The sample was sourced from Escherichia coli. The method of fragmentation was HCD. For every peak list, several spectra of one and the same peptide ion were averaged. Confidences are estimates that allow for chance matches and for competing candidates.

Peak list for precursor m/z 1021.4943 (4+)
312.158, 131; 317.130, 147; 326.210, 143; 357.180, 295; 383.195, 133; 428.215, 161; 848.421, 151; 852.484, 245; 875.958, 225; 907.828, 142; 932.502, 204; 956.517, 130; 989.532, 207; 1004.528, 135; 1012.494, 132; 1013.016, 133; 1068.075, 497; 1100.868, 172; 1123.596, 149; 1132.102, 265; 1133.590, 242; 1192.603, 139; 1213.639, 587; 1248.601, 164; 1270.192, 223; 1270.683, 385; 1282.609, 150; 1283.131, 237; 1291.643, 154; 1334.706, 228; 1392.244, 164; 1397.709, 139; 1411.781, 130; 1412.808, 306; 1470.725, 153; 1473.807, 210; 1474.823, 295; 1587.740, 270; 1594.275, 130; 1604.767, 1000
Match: LNEAEQVLDMFGDHFGLNIVHVPAEDRFLSALAGEND
How sure: 60%
Identified fragments:
mz,ion
357.180,b3
428.215,b4
1012.494,b9
1192.603,y11
1470.725,y27^2
1587.740,y15-NH3
1604.767,y15